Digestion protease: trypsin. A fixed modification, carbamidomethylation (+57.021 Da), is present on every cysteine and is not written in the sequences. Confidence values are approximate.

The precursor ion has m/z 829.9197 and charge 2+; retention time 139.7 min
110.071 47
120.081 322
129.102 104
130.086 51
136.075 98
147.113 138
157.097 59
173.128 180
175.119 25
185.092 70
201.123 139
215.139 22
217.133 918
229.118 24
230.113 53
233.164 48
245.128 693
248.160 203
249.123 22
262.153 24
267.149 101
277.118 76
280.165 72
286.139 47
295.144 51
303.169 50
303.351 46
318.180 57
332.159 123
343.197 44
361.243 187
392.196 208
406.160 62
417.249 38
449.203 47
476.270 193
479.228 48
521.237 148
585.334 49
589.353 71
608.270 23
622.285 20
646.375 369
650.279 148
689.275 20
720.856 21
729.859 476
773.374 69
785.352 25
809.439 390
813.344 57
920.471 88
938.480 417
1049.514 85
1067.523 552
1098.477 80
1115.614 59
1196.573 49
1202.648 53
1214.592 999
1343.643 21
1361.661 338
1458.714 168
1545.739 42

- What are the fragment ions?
  1214.592 y10, 1067.523 y9, 938.480 y8, 809.439 y7, 646.375 y6, 120.081 Imm-F, 248.160 y2, 476.270 y4, 361.243 y3, 201.123 LN(deam)-CO internal, 147.113 y1, 332.159 APY internal, 129.102 y1-H2O, 136.075 Imm-Y, 920.471 y8-H2O, 1049.514 y9-H2O, 277.118 FE internal, 589.353 y5, 773.374 y13(2+), 406.160 FEE internal, 130.086 y1-NH3, 1196.573 y10-H2O, 479.228 APYF internal, 286.139 GLN(deam) internal, 449.203 YGLN(deam) internal, 1545.739 y13, 229.118 LN(deam) internal, 249.123 FE-CO internal, 215.139 LT internal

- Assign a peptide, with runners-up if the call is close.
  {"IAPYFEEYGLN(deam)LTK": "99%"}

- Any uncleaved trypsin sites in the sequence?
  Missed cleavages: none.

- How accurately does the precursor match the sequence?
  From the calculated m/z, 829.9192, an error of +0.5 ppm follows.